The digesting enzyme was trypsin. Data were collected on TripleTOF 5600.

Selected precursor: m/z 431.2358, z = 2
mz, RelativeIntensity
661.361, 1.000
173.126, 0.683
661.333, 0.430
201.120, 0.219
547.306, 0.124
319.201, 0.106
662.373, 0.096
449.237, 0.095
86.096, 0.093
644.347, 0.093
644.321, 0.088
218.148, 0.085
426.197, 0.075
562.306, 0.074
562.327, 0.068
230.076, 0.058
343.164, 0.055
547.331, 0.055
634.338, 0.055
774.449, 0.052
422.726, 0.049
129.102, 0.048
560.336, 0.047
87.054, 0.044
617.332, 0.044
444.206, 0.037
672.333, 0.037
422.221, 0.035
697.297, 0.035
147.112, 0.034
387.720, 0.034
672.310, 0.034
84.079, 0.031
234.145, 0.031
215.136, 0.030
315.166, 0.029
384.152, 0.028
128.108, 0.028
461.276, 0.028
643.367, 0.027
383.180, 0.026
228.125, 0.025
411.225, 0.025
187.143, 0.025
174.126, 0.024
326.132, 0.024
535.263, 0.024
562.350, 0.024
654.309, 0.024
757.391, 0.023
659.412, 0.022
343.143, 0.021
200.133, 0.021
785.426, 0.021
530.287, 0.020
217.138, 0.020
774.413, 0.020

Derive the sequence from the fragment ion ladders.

Precursor record: m/z 431.2358 | charge 2+ | neutral mass 860.457 Da.

Take water plus a proton (19.018) as the start and read the y series from the C-terminus:
y1 147.112: +128.094 = K
y2 218.148: +71.036 = A
y3 319.201: +101.053 = T
y5 547.306: +228.105 = a mass that would fit D + L/I, or E + V, or M + P, or N + N
y6 661.361: +114.055 = N
y7 774.449: +113.088 = L/I
Spacing between the final y ion and MH+: 87.02 = S

b ions, from the N-terminus, starting at a proton (1.007):
b2 201.120: +200.113 = a mass that would fit L/I + S, or T + V
b3 315.166: +114.046 = N
b ion 644.321: +329.155 = a gap, not read here
MH+ minus water minus the last b ion: 199.13 = a mass that would fit A + K

Result: SLN{228.105}TAK, incomplete where a mass is shown. L = Leu or Ile.

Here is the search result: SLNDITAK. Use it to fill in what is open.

- DI: calculated 228.111, observed 228.105
The whole peptide comes to 860.460 Da, against 860.457 measured.

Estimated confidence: very strong
Fragment matches: 147.112 = y1, 218.148 = y2, 319.201 = y3, 547.306 = y5, 661.361 = y6, 774.449 = y7, 387.720 = y7^2+, 201.120 = b2, 315.166 = b3, 644.321 = b6, 129.102 = y1-H2O, 530.287 = y5-NH3, 173.126 = a2, 422.726 = prec-NH3^2+, 187.143 = internal-IT-CO, 215.136 = internal-IT, 230.076 = internal-ND, 444.206 = internal-NDIT, 84.079 = immonium K-NH3, 86.096 = immonium L/I, 87.054 = immonium N